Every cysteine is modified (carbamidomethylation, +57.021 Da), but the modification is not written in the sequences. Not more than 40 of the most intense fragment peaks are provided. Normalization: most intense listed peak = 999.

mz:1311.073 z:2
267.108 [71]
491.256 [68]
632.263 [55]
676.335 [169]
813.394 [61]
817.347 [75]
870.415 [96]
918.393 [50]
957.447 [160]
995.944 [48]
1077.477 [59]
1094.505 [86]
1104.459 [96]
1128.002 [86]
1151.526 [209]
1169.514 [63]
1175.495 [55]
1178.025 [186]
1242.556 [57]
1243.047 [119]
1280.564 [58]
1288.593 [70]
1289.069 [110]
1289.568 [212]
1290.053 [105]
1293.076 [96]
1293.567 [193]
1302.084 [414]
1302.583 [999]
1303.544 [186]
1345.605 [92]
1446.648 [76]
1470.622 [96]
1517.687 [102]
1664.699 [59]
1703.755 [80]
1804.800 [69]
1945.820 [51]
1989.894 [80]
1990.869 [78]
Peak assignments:
m/z 267.108: b2
m/z 491.256: y4
m/z 632.263: b5
m/z 676.335: y6
m/z 813.394: y7
m/z 817.347: b7
m/z 870.415: y8
m/z 918.393: b8
m/z 957.447: y9
m/z 1077.477: y10-NH3
m/z 1094.505: y10
m/z 1104.459: b10
m/z 1151.526: y11
m/z 1169.514: y23-NH3 2+
m/z 1175.495: b11
m/z 1178.025: y23 2+
m/z 1242.556: y24 2+
m/z 1243.047: y24 2+ M+1
m/z 1288.593: y12
m/z 1345.605: y13
m/z 1446.648: y14
m/z 1470.622: b14
m/z 1517.687: y15
m/z 1664.699: b16
m/z 1703.755: y17
m/z 1804.800: y18
m/z 1945.820: b19
m/z 1989.894: y20
Best hit: HETTYGQTGEATGHGHSGHGQSTQR, 0.99
Elemental formula: C105H157N39O41
Theoretical neutral mass: 2620.1399 Da
Protein: Filaggrin-2 (FLG2, Q5D862)
Position in protein: 1388-1412
Species: Homo sapiens
Precursor neutral mass: 2620.131 Da
Residues whose order the peaks leave open: T3-Y5, G6-Q7, G9-E10, G20-Q21, S22-R25

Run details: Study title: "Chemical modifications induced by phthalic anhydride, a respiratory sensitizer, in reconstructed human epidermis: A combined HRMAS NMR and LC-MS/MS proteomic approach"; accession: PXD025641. Species sampled: Homo sapiens. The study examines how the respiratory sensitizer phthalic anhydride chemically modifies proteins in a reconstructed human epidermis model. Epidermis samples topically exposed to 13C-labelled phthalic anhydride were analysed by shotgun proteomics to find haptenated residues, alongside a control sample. Peptides were produced with trypsin as the protease. Note that the instrument was Q Exactive HF.